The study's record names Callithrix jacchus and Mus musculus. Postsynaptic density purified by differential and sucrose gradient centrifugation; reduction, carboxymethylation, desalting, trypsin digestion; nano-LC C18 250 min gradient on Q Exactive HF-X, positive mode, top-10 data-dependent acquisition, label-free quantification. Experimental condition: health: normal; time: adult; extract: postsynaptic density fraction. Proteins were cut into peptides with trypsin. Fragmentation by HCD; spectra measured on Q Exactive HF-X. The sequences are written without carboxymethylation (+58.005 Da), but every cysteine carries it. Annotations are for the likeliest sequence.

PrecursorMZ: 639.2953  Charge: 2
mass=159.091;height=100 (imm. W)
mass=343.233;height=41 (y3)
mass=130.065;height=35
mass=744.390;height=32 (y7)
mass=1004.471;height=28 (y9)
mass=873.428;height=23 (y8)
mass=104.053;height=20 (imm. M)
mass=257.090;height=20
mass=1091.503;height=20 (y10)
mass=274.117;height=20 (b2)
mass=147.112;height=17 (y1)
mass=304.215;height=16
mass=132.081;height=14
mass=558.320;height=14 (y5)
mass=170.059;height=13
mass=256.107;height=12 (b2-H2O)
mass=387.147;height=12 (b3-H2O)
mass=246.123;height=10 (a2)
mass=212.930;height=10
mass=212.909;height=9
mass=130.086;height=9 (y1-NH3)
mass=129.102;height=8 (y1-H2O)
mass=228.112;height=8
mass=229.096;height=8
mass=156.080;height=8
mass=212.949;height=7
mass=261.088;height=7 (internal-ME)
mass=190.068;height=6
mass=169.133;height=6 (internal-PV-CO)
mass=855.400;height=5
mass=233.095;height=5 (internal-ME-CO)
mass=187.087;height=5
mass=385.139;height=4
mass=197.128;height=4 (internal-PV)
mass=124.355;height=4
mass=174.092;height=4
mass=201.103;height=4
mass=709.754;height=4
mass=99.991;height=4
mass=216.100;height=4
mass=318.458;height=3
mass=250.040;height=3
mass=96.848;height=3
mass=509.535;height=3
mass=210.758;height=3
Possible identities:
#1 WSMEGESQPVK (firm)
Modified residues: none
Theoretical neutral mass: 1276.5758 Da
Precursor error: +0.2 ppm
Cleavages seen: 7 of 10
Neutral mass: 1276.576 Da
Order taken from the database: G5-E6, S7-Q8, P9-V10